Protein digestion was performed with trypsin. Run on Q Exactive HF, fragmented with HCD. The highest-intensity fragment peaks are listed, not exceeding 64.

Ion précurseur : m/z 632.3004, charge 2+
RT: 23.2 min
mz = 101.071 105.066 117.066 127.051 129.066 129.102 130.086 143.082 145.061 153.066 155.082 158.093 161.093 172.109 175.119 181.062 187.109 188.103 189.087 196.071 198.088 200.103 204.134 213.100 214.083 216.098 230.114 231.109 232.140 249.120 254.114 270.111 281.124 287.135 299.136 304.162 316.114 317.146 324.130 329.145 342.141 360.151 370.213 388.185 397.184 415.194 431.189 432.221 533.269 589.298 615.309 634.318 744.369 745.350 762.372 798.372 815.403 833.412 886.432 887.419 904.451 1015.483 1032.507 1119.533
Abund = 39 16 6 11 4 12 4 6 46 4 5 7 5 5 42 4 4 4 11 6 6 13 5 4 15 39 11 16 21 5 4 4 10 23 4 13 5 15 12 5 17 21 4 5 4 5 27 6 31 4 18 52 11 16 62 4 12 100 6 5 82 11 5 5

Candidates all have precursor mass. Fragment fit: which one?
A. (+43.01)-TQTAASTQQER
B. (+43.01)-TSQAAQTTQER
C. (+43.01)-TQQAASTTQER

B.

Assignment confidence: good, 90%
Peak annotations: 101.07 immonium Q, 117.07 a1, 143.08 internal-AA, 145.06 b1, 158.09 y1-NH3, 172.11 internal-QA-CO, 175.12 y1, 188.10 internal-SQ-CO, 198.09 internal-SQ-H2O, 200.10 internal-QA, 214.08 b2-H2O, 216.10 internal-SQ, 230.11 internal-QT, 287.14 y2-NH3, 304.16 y2, 342.14 b3-H2O, 360.15 b3, 415.19 y3-NH3, 431.19 b4, 432.22 y3, 533.27 y4, 634.32 y5, 744.37 y6-H2O, 745.35 y6-NH3, 762.37 y6, 815.40 y7-H2O, 833.41 y7, 886.43 y8-H2O, 887.42 y8-NH3, 904.45 y8, 1015.48 y9-NH3, 1032.51 y9, 1119.53 y10